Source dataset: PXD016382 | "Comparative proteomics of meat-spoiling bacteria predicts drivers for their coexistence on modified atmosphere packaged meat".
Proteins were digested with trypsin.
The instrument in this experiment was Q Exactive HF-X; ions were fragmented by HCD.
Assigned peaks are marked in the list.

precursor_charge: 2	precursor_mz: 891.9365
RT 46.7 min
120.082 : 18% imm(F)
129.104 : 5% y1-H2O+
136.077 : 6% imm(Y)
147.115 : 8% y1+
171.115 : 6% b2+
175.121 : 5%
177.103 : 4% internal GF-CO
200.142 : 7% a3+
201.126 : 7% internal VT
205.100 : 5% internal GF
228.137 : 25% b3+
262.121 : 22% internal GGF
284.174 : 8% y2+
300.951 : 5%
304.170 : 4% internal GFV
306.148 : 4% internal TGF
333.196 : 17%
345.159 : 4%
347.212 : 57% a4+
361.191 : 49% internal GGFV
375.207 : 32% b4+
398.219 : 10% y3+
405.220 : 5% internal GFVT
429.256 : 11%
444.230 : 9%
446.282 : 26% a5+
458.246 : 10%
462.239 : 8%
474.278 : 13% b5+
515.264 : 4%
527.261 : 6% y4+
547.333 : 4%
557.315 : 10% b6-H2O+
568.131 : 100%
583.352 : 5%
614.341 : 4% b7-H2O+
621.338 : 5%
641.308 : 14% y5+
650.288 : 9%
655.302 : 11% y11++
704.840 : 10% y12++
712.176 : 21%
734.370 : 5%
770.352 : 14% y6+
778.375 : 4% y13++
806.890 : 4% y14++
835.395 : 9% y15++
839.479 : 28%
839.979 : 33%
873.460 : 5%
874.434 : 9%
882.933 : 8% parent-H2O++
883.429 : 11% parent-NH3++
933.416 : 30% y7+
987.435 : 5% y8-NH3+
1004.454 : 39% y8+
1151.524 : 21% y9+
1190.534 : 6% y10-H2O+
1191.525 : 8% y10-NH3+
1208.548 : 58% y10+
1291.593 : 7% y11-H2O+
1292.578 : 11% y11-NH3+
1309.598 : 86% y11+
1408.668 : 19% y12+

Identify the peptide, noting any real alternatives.
IGGFVTGFAYENENHK
Estimated confidence: almost certain, 99%
Could also be: none in contention

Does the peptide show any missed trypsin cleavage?
None were missed.